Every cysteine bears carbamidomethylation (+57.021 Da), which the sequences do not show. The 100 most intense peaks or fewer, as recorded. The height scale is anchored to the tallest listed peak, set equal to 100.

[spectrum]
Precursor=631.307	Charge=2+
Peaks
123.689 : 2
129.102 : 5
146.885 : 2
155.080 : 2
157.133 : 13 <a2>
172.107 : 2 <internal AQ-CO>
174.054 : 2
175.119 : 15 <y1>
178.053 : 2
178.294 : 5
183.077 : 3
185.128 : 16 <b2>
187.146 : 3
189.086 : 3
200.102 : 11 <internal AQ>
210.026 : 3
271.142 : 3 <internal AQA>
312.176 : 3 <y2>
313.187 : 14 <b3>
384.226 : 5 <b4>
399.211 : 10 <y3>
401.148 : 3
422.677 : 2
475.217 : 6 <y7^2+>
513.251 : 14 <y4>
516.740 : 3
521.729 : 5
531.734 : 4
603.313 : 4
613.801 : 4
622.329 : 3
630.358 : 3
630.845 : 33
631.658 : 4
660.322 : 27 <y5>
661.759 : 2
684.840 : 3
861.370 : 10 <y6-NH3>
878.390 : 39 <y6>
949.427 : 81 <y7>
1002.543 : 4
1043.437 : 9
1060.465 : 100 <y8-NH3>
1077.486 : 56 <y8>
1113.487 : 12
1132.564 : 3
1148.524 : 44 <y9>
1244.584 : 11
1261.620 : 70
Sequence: LAQAW[Dioxidation]FNSHR
Certainty: 0.90
Modified residues: dioxidation on W5; Backbone bonds with an ion: 9 of 9; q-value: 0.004; From protein: PAT complex subunit CCDC47 (Ccdc47, Q9D024); Protein positions: 163-172; Organism: Mus musculus; Measured neutral mass: 1260.599 Da; Order not fixed by the main ion series: none

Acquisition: Taxon: Mus musculus. Experimental condition: strain: GC-1 spermatogonial cell line; material: cell lysate; genotype: Flag-SENP8 overexpression; extract: anti-Flag immunoprecipitation, in-gel digest. Proteolytic enzyme: trypsin. Measurements were performed with Orbitrap Fusion Lumos as the instrument. The software merged each recognised isotope cluster into one peak at charge 1.